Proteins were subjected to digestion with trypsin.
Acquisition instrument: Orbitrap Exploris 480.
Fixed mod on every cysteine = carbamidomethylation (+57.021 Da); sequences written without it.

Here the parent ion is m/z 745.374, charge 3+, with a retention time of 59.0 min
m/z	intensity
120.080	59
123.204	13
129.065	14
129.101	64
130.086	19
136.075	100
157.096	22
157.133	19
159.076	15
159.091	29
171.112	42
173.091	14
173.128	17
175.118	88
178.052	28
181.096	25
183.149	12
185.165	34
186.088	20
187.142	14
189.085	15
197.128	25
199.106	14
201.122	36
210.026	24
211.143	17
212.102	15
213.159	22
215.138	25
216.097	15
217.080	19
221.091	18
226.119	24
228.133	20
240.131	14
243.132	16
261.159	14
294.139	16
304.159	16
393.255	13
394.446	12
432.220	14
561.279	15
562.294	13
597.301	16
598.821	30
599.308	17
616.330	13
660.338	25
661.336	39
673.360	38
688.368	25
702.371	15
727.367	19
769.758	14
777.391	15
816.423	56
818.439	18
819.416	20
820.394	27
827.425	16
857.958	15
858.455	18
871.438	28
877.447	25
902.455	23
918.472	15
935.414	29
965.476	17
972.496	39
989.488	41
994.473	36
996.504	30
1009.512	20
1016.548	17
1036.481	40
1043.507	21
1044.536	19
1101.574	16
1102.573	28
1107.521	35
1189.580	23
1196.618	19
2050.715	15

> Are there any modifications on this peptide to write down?
Yes, this peptide carries oxidation on M15.

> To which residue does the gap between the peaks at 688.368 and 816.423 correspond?
Peak-to-peak difference 128.055; matches glutamine (Q), residue mass 128.059.

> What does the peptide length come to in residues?
It has 21 residues.

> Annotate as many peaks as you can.
136.075 [imm. Y]; 175.118 [y1]; 183.149 [a2]; 211.143 [b2]; 228.133 [internal AVG]; 304.159 [y2]; 432.220 [y3]; 661.336 [y12++]; 688.368 [b7]; 816.423 [b8]; 935.414 [y8]; 996.504 [b10-H2O]; 1036.481 [y9]; 1043.507 [y10-CH4SO]; 1107.521 [y10]

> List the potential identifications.
IPSAVGYQPTLATEM[+15.9949]GGLQER - 99%

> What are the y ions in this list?
y1, y2, y3, y8, y9, y10 and y12.

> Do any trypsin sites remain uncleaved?
No missed cleavages.